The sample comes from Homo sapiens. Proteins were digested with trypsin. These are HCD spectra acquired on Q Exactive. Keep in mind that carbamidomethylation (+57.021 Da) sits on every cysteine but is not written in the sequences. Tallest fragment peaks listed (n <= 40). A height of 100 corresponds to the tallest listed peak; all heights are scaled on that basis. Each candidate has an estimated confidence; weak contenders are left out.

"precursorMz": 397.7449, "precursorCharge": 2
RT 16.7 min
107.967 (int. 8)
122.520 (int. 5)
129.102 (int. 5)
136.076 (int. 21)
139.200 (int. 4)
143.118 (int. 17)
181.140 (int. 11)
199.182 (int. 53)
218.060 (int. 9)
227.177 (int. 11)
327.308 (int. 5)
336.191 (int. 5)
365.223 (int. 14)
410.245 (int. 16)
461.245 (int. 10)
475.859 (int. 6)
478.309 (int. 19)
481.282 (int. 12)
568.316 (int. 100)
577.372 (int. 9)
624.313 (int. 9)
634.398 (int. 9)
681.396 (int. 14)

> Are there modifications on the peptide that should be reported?
Yes. To be listed: a heavy SILAC label on R8.

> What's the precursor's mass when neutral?
In daltons, 793.475, from (m/z − 1.00728) × 2.

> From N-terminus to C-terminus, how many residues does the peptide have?
Residues: 8.

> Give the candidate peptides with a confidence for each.
LLSAGATR(+6.02)
Confidence: high, 99%

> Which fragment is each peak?
  181.140 y1
  199.182 a2
  227.177 b2
  410.245 y4
  481.282 y5
  568.316 y6
  681.396 y7

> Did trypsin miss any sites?
Missed cleavages: none.

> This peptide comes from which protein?
Ribose-phosphate pyrophosphokinase 1 (PRPS1, P60891), residues 236 to 243 (other genes whose proteins hold it: 1).

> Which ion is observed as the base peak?
The ion at m/z 568.316 is y6, corresponding to the last 6 residues (SAGATR), charge 1+.

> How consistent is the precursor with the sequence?
The m/z calculates to 397.7449, so the error is -0.1 ppm.